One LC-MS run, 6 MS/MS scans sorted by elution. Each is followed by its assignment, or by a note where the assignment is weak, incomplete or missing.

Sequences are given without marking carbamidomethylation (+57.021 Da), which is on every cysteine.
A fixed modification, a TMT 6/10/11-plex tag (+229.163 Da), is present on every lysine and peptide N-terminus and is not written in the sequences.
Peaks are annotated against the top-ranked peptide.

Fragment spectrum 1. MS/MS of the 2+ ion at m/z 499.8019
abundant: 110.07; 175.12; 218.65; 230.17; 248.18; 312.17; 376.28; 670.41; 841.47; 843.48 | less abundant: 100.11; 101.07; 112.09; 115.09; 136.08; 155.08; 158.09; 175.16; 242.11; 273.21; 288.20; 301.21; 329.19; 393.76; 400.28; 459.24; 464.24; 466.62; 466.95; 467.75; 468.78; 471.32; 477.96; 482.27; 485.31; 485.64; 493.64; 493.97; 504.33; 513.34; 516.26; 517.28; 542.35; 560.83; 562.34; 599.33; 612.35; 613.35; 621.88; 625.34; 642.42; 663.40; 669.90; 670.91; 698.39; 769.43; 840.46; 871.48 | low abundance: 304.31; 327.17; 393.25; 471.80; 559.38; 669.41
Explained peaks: 175.12 = y1 +R, 329.19 = y3 +PG, 599.33 = y6 +AAQ, 698.39 = y7 +V, 301.21 = b1 +A, 400.28 = b2 +V, 471.32 = b3 +A, 542.35 = b4 +A, 670.41 = b5 +Q, 158.09 = y1-NH3, 312.17 = y3-NH3, 273.21 = a1, 642.42 = a5, 101.07 = Imm-Q, 112.09 = Imm-R-NH3, 230.17 = tag ion
Best candidate: AVAAQPGR (confidence 0.99)
Elemental formula: C40[13C]4H76N13[15N]O12; Error: +2.1 ppm; Residues the ladder does not order: P6-G7

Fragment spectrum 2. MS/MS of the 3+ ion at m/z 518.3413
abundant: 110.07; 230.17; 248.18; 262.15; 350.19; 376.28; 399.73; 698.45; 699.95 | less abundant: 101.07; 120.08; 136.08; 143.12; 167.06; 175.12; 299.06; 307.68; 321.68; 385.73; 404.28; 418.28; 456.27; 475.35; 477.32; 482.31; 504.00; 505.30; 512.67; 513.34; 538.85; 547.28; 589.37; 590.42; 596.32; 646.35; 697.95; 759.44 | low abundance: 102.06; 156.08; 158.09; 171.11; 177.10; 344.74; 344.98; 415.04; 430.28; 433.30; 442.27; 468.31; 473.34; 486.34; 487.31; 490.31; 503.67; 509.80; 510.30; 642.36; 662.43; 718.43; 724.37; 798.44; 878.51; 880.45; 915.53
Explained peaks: 376.28 = y1 +K, 477.32 = y2 +T, 590.42 = y3 +L, 344.74 = b2 2+ +KT, 418.28 = b3 2+ +F, 482.31 = b4 2+ +Q, 538.85 = b5 2+ +L, 589.37 = b6 2+ +T, 512.67 = precursor-NH3 3+, 101.07 = Imm-Q, 120.08 = Imm-F, 230.17 = tag ion
Best candidate: KTFQLTK (confidence 0.55); alternatively KTFQITK (confidence 0.40)

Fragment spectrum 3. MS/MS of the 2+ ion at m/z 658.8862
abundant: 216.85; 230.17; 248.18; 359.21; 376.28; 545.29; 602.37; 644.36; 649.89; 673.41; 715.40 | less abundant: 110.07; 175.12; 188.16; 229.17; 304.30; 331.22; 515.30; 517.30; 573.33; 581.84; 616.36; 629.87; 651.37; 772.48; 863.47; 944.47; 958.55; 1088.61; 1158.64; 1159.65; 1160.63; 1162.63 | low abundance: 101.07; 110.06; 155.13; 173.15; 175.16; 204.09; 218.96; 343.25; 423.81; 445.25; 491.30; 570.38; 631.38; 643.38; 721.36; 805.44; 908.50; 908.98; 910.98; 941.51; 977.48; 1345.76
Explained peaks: 376.28 = y1 +K, 602.37 = y3 +PE, 673.41 = y4 +A, 772.48 = y5 +V, 958.55 = y6 +W, 359.21 = b1 +E, 545.29 = b2 +W, 644.36 = b3 +V, 715.40 = b4 +A, 331.22 = a1, 517.30 = a2, 616.36 = a3, 649.89 = precursor-H2O 2+, 230.17 = tag ion
Best candidate: EWVAPEK (confidence 0.98)
Elemental formula: C56[13C]8H99N11[15N]2O16; Error: +2.8 ppm; Residues the ladder does not order: P5-E6

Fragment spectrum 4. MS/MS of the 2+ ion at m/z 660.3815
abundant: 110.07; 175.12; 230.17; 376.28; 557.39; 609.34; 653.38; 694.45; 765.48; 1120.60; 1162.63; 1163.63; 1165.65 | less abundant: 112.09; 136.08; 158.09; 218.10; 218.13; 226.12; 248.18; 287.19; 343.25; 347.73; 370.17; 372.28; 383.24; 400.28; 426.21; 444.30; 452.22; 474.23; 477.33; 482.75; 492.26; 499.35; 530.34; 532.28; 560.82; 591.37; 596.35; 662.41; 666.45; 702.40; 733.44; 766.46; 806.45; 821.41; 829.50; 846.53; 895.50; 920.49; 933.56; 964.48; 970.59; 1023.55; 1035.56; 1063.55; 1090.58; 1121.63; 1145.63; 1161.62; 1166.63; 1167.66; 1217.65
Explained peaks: 175.12 = y1 +R, 474.23 = y4 +SPD, 821.41 = y7 +YAI, 920.49 = y8 +V, 287.19 = b1 +G, 400.28 = b2 +I, 499.35 = b3 +V, 662.41 = b4 +Y, 733.44 = b5 +A, 846.53 = b6 +I, 933.56 = b7 +S, 1145.63 = b9 +PD, 158.09 = y1-NH3, 370.17 = y3-NH3, 372.28 = a2, 112.09 = Imm-R-NH3, 136.08 = Imm-Y, 230.17 = tag ion
Best candidate: GIVYAISPDR (confidence 0.99)
Elemental formula: C57[13C]4H99N14[15N]O17; Error: +2.8 ppm; Residues the ladder does not order: P8-D9

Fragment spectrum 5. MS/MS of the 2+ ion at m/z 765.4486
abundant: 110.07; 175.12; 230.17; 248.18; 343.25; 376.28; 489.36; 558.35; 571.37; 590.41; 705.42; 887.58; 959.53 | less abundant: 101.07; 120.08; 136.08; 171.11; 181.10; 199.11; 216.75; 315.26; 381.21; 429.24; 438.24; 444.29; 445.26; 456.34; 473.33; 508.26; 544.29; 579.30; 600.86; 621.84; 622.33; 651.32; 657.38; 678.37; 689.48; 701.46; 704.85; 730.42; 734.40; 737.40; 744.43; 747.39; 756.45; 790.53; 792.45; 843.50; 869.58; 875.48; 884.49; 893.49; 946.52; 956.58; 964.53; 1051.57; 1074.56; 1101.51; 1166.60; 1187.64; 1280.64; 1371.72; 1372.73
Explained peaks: 175.12 = y1 +R, 959.53 = y9, 1074.56 = y10 +D, 1187.64 = y11 +L, 343.25 = b1 +L, 456.34 = b2 +L, 571.37 = b3 +D, 315.26 = a1, 101.07 = Imm-Q, 230.17 = tag ion
Best candidate: LLDSASQLQGIR (confidence 0.90)
Elemental formula: C63[13C]4H117N18[15N]O21; Error: +3.3 ppm; Residues the ladder does not order: S4-I11

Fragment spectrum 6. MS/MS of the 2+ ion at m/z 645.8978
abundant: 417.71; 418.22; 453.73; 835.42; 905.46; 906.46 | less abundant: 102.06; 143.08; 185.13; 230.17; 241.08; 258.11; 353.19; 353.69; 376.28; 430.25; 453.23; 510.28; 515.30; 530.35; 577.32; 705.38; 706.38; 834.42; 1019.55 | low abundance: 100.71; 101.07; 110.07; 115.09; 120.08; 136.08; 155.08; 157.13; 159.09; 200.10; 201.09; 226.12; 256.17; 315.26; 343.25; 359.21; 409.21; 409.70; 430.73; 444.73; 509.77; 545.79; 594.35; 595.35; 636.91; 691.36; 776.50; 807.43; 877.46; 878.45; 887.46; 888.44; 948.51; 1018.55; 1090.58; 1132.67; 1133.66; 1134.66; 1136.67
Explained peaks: 376.28 = y1 +K, 776.50 = y5, 343.25 = b1 +L, 515.30 = b3 +GD, 315.26 = a1, 230.17 = tag ion
Best candidate: LGDIMGVK (confidence 0.75); alternatively EVGMLRK (confidence 0.10)

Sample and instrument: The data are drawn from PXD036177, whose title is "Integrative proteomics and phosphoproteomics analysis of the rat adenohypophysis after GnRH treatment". The sample comes from Rattus norvegicus. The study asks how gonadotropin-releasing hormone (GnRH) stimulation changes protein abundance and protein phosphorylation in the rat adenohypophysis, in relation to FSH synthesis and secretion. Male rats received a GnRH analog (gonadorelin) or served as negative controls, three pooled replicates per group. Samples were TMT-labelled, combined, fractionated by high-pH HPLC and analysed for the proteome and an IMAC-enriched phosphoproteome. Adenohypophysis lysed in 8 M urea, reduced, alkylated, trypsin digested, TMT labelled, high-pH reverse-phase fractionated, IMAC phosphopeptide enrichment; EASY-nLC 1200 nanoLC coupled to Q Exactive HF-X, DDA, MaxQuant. Conditions of this sample: material: adenohypophysis; multiplexed conditions: negative control and GnRH (gonadorelin) treated. The peptides result from digestion with trypsin. For these spectra the fragmentation method was HCD.